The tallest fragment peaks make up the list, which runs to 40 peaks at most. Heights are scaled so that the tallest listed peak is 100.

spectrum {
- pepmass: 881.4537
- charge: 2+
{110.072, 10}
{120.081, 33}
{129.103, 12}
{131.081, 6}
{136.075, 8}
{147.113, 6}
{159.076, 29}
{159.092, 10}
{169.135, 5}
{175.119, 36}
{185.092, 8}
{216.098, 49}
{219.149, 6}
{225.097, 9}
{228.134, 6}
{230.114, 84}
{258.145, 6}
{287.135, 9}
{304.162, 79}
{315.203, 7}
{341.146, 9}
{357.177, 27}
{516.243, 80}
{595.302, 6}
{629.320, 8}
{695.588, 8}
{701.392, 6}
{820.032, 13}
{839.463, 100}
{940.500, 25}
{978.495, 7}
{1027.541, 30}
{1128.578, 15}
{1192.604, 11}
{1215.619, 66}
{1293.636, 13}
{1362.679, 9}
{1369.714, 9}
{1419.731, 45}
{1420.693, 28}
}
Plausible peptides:
1. SAAIGFSTSTPILPDER - 99%
Theoretical neutral mass: 1760.8945 Da
Mass error: -0.9 ppm
Share of listed intensity explained: 65%
Cleavages seen: 12 of 16
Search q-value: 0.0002
Taxon: Trypanosoma brucei
Order not shown by the fragments: S1-A2, I4-G5, P11-I12, P14-D15
Fragment ions: imm F = 120.081; a2 = 131.081; b2 = 159.076; y1 = 175.119; b3 = 230.114; y2-NH3 = 287.135; y2 = 304.162; y4 = 516.243; y5 = 629.320; y7 = 839.463; y8 = 940.500; y9 = 1027.541; y10 = 1128.578; y11 = 1215.619; y12 = 1362.679

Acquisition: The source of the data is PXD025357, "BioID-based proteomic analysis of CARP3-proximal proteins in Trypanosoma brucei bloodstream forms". Derived from Trypanosoma brucei. The sample: material: cells; time: bloodstream form. Digestion of the proteins employed trypsin. The measurements were made on Q Exactive. Charge deconvolution was applied to those fragments whose charge was readable.